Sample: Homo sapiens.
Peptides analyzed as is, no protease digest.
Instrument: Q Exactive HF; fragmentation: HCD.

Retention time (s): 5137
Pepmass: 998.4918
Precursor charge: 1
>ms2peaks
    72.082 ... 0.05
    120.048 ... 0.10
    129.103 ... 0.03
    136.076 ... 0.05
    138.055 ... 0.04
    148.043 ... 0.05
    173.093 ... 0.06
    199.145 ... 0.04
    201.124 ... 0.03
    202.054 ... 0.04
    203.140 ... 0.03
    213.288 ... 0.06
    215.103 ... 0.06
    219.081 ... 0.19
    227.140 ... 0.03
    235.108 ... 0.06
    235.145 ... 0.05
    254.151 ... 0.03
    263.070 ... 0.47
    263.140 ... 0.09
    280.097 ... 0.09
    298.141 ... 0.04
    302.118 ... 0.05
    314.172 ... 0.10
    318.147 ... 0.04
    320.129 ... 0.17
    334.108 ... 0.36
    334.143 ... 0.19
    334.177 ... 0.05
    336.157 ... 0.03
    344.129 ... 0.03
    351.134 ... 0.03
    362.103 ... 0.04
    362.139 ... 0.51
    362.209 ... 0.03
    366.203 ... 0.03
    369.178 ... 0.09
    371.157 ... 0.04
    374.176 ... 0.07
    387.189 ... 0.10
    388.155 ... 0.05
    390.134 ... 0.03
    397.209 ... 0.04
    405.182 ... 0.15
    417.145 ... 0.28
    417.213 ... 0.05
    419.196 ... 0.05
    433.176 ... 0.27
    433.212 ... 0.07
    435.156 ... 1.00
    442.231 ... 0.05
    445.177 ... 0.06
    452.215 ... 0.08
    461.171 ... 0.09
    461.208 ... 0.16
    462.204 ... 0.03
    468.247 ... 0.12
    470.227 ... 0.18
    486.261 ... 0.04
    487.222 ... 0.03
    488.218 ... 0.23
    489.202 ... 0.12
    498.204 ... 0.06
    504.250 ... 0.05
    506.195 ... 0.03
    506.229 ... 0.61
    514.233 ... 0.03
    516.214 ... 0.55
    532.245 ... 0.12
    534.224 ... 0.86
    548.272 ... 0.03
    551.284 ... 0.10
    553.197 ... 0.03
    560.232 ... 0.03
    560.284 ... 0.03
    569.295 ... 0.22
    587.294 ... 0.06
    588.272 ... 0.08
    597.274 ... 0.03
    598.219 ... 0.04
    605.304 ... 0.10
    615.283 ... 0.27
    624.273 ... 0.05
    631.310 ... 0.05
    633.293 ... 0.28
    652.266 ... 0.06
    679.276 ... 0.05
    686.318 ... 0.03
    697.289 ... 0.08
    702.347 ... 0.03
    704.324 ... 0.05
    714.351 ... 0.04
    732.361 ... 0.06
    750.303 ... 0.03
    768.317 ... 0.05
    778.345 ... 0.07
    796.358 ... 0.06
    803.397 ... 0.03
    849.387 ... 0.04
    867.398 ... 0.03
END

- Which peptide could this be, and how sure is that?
  1. TAM[+15.9949]DVVYAL | high

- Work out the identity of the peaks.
  * 203.140 = y2 +AL
* 366.203 = y3 +Y
* 173.093 = b2 +TA
* 320.129 = b3 +M[+15.9949]
* 435.156 = b4 +D
* 534.224 = b5 +V
* 633.293 = b6 +V
* 796.358 = b7 +Y
* 867.398 = b8 +A
* 371.157 = b4-CH4SO
* 417.145 = b4-H2O
* 470.227 = b5-CH4SO
* 516.214 = b5-H2O
* 569.295 = b6-CH4SO
* 615.283 = b6-H2O
* 732.361 = b7-CH4SO
* 778.345 = b7-H2O
* 803.397 = b8-CH4SO
* 849.387 = b8-H2O
* 506.229 = a5
* 314.172 = int(DVV)
* 334.108 = int(AM[+15.9949]D)
* 334.177 = int(VYA)
* 362.139 = int(M[+15.9949]DV)
* 362.209 = int(VVY)
* 433.176 = int(AM[+15.9949]DV)
* 461.208 = int(M[+15.9949]DVV)
* 72.082 = immonium V
* 136.076 = immonium Y

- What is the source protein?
  Histone H4 (H4C1, P62805), residues 83 to 91.

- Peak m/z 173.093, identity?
  The peak at m/z 173.093 comes from b2, that is, the first 2 residues (TA), charge 1+.

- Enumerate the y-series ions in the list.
  y2 and y3.

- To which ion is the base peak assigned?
  Identity of m/z 435.156: b4 - the first 4 residues (TAMD), charge 1+.